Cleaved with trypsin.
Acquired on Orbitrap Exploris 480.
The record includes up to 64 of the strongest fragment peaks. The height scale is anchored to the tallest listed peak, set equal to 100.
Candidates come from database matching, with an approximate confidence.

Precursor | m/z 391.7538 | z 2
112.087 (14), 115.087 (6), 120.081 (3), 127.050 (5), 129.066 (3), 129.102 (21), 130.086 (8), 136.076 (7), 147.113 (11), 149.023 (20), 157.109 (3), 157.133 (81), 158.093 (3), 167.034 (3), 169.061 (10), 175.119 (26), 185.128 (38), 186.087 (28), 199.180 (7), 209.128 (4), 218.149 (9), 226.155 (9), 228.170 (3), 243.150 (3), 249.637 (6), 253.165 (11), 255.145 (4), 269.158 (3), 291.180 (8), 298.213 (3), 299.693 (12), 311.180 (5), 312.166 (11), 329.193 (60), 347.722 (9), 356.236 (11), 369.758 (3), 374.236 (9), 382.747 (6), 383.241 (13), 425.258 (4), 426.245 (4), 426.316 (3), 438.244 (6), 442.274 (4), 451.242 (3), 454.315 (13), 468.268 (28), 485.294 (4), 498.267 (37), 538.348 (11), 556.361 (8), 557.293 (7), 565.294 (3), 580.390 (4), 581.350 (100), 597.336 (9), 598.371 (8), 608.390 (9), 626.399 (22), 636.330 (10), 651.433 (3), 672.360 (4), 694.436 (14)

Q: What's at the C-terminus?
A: Arginine (R).

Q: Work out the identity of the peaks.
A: y5-NH3 = 581.35, a2 = 157.13, y3 = 329.19, b2 = 185.13, y4-NH3 = 468.27, y1 = 175.12, y6-NH3 = 694.44, imm R-NH3 = 112.09, b4 = 454.32, parent-NH3(2+) = 383.24, y5(2+) = 299.69, y6(2+) = 356.24, y3-NH3 = 312.17, b6 = 608.39, y6-NH3(2+) = 347.72, y5-NH3(2+) = 291.18, parent-H2O(2+) = 382.75, y3-H2O = 311.18, a6 = 580.39, y4 = 485.29, y1-NH3 = 158.09, y1-H2O = 157.11, y4(2+) = 243.15, b3 = 298.21, a4 = 426.32

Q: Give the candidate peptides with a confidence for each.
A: ALLRPGR
Estimated confidence: fairly high
Alternatives: nothing close

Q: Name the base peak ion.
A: m/z 581.350 is identified as y5-NH3, representing the last 5 residues (LRPGR), charge 1+ after loss of ammonia.

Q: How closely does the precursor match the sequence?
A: Computed m/z 391.7534, giving +1.0 ppm error.

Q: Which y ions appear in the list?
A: y1, y3, y4, y5 and y6.